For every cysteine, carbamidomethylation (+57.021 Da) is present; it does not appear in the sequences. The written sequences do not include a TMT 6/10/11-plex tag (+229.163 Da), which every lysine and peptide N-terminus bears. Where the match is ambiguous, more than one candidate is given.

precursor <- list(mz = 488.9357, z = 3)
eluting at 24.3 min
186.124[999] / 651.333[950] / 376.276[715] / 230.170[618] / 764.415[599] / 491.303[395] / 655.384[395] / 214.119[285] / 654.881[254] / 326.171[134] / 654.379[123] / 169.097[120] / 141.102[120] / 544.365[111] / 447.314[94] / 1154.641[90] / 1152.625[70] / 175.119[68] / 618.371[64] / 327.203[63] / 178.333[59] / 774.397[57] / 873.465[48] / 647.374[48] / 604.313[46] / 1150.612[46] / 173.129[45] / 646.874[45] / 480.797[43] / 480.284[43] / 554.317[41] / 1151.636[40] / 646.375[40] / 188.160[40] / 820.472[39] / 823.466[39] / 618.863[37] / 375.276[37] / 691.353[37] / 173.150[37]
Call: AESSSTEPAK
How sure: fairly high
Next best: none
Modifications: only the fixed ones; Chemical formula: C56[13C]8H107N13[15N]2O23; Precursor error: -1.4 ppm; Matched intensity: 24%; Cleavages seen: 5 of 9; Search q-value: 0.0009; Observed mass: 1463.785 Da; Order not shown by the fragments: A1-S4, T6-E7
Fragment matches: 376.276 is y_1; 447.314 is y_2; 544.365 is y_3; 604.313 is b_4; 691.353 is b_5; 774.397 is b_6-H2O; 230.170 is tag ion

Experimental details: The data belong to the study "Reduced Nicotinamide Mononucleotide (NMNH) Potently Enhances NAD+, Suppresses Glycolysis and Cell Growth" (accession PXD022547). The sample analysed here came from Homo sapiens. Sample conditions: material: cultured cells. Digestion was done with trypsin. The measurements used Orbitrap Fusion Lumos as the mass spectrometer and HCD for fragmentation.